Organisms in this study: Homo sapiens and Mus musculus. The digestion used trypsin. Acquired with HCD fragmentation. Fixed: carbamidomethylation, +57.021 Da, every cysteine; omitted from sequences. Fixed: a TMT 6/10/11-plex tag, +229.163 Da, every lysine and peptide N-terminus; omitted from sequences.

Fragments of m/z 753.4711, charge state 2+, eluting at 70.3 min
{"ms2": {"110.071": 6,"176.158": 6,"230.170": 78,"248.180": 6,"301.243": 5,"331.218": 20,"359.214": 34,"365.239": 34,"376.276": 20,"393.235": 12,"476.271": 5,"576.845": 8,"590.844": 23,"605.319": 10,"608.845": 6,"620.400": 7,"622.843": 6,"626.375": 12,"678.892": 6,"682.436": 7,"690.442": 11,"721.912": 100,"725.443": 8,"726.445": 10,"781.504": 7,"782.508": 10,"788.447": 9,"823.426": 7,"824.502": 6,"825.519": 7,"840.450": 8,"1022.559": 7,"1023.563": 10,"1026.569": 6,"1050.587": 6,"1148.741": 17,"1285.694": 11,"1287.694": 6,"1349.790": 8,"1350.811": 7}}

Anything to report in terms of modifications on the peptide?
No, there is none to report.

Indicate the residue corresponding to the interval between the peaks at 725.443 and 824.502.
Observed difference: 99.059. Matching residue: valine (V). Residue mass: 99.068.

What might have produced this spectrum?
EPILVVSYK (almost certain, 99%)

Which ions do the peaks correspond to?
  230.170 cleaved tag
  331.218 a1
  359.214 b1
  376.276 y1
  626.375 y3
  682.436 b4
  725.443 y4
  781.504 b5
  824.502 y5

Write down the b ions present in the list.
b1, b4 and b5.